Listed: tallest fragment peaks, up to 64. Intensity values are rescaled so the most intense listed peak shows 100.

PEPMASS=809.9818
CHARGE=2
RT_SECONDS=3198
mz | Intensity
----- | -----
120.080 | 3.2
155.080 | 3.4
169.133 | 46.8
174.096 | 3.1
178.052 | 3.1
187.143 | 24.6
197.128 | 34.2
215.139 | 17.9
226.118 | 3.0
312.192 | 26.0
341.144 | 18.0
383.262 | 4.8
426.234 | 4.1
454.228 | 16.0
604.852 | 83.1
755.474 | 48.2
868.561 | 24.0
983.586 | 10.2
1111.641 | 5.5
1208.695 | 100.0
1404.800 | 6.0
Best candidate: TLPVPGADLPGVLTLR
ID confidence: 0.90
Other possibilities: none
Cleavages seen: 7 of 15 | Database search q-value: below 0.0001 | Protein: Ferredoxin--NAD+ reductase (RAM_02005, A0A9R0U5V2) | Organism: Amycolatopsis mediterranei | Stretches of unproven order: T1-L2, G6-A7, P10-R16
Fragment matches: 155.080 PG internal | 187.143 a(2) | 197.128 b(2)-H2O | 215.139 b(2) | 226.118 PGA internal | 312.192 b(3) | 341.144 PGAD internal | 454.228 PGADL internal | 604.852 y(12)++ | 755.474 y(7) | 868.561 y(8) | 983.586 y(9) | 1111.641 y(11) | 1208.695 y(12)

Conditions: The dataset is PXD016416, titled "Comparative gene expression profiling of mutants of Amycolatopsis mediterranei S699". In terms of species, the sample is from Amycolatopsis mediterranei S699. Experimental condition: material: cells. The enzyme used for digestion was trypsin. Instrument | Q Exactive.